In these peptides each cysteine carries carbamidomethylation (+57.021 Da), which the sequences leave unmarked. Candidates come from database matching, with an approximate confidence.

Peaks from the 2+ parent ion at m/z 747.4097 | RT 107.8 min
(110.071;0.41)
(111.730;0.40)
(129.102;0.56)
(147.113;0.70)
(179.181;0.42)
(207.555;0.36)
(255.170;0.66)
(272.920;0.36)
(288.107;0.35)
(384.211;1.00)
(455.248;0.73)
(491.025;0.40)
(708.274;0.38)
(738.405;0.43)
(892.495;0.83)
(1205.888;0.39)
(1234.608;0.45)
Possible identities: {"(+27.99)-LLEAFHNQGPVIK": "85%"}
Mods: formylation on the N-terminus | Elemental formula: C69H108N18O19 | Calculated monoisotopic mass: 1492.8038 Da | Mass error: +0.7 ppm | Intensity explained: 65% | Source protein: Small ribosomal subunit protein uS7m (MRPS7, Q9Y2R9) | Observed mass: 1492.805 Da | Stretches of unproven order: L1-L2, H6-V11
Fragment matches:
- 384.211: b3
- 892.495: y8
- 455.248: b4
- 147.113: y1
- 255.170: b2
- 129.102: y1-H2O
- 1234.608: b11
- 738.405: parent-H2O²⁺
- 110.071: Imm-H

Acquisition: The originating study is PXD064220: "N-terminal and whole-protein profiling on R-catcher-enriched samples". The sample originates from Homo sapiens. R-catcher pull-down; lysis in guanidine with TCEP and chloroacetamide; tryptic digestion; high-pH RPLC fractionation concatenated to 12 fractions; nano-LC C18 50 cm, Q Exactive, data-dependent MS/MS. Recorded for this sample: material: cell line lysate, R-catcher-enriched proteins; treatment: R-catcher pull-down (N-terminal arginylation binder); extract: whole-protein tryptic digest, high-pH RPLC fractionated; fraction: high-pH fraction 06. Proteins were cut into peptides with trypsin. Setup: Q Exactive, HCD.